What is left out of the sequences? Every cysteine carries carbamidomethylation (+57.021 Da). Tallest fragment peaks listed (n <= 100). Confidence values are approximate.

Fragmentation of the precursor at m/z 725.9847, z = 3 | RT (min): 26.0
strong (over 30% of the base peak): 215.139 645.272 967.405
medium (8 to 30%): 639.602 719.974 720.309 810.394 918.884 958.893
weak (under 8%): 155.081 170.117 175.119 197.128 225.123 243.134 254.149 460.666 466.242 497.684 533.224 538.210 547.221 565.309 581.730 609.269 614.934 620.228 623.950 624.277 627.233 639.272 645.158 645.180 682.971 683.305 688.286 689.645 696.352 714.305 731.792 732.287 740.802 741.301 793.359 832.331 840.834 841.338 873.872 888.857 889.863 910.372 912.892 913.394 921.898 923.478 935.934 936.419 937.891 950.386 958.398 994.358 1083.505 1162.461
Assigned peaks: 175.119 y1 +R, 466.242 y4 +GSF, 565.309 y5 +V, 696.352 y6 +M, 810.394 y7 +N, 923.478 y8 +I, 1083.505 y9 +C, 840.834 y14++, 918.884 y16++ +GV, 967.405 y17++ +P, 645.272 y17+++, 682.971 y18+++ +I, 243.134 b2 +EI, 994.358 b9, 793.359 y7-NH3, 832.331 y14-NH3++, 910.372 y16-NH3++, 958.398 y17-H2O++, 958.893 y17-NH3++, 225.123 b2-H2O, 215.139 a2, 719.974 precursor-H2O+++, 720.309 precursor-NH3+++, 155.081 int. PG, 254.149 int. PGV, 683.305 y18+++ iso1, 841.338 y14++ iso1
Leading candidate: EIPGVCENGVCINMVGSFR plus a potassium ion in place of a proton (+37.956 Da), site not determined 90%
Protein's organism: Homo sapiens

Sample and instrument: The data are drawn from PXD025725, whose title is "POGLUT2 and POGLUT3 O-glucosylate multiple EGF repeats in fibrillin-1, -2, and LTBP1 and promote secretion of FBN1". Biological source: Homo sapiens. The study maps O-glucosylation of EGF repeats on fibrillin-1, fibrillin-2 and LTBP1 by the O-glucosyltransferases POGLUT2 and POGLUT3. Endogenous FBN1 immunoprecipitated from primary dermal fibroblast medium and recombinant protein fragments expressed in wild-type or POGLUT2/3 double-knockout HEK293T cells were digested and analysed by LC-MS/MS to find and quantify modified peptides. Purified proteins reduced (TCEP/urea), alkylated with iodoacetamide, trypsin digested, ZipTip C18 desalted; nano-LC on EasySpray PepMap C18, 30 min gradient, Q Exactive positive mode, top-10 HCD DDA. Sample details: strain: HEK293T; material: recombinant protein purified from conditioned medium; genotype: POGLUT2 and POGLUT3 double knockout; protein: FBN1 C-terminal fragment. The protease used was trypsin. Fragment spectra were generated by HCD and measured on Q Exactive.